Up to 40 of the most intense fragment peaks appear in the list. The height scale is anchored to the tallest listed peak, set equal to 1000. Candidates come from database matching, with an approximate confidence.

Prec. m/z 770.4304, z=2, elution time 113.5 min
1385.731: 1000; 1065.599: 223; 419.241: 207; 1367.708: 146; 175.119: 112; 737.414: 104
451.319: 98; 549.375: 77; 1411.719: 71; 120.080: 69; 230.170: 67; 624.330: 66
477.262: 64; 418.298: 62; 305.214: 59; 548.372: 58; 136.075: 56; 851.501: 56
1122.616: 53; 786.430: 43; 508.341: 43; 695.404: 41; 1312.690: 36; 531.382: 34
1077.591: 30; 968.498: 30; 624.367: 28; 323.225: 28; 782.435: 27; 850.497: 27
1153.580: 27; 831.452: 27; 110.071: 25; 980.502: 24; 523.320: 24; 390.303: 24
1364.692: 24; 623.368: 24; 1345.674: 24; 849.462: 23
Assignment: [TMTpro]-GDFILVGDLMR - 0.99
Mods: a TMTpro tag on the N-terminus
Calculated monoisotopic mass: 1538.8451 Da
Intensity explained: 22%
Bond coverage: 6 of 10
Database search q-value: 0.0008
Taxon: Mus musculus
Measured neutral mass: 1538.846 Da
Peaks accounted for: 120.08 [immonium F]; 175.12 [y1]; 305.21 [cleaved tag]; 419.24 [y3]; 477.26 [b2]; 624.33 [b3]; 737.41 [b4]; 850.50 [b5]

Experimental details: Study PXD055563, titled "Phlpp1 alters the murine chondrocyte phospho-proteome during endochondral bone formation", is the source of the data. In terms of species, the sample is from Mus musculus. Conditions of this sample: material: chondrocytes; extract: total protein (unenriched); fraction: 09. Digestion enzyme: trypsin. Mass spectrometer: Orbitrap Fusion Lumos.